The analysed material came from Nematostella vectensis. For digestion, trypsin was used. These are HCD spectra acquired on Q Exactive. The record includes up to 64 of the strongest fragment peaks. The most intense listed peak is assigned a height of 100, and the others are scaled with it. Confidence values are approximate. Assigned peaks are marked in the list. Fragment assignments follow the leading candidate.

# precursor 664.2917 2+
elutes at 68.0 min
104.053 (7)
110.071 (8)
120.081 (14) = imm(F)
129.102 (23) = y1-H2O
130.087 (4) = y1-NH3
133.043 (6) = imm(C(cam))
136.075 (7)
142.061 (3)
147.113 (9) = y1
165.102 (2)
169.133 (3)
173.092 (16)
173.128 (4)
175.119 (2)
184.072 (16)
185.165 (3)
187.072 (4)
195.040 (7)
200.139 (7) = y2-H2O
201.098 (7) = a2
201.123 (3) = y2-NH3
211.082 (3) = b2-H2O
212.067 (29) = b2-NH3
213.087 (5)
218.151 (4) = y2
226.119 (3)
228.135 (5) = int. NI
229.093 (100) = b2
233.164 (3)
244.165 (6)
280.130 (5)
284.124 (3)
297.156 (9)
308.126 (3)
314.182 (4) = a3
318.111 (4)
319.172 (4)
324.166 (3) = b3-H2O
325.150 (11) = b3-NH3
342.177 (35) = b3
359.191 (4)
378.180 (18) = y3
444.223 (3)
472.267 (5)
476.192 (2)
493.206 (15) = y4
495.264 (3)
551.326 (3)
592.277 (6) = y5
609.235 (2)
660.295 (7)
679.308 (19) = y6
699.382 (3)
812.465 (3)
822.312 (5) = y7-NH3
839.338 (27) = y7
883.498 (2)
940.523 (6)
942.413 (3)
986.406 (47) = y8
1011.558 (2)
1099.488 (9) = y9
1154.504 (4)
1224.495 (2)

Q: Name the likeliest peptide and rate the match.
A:
- NNIFC(cam)SVDC(cam)AK (99%)

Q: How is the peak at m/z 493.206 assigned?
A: You are looking at y4 at m/z 493.206, which corresponds to the last 4 residues (DCAK), charge 1+.

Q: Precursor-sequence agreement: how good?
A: The theoretical m/z is 664.2921, which gives an error of -0.6 ppm.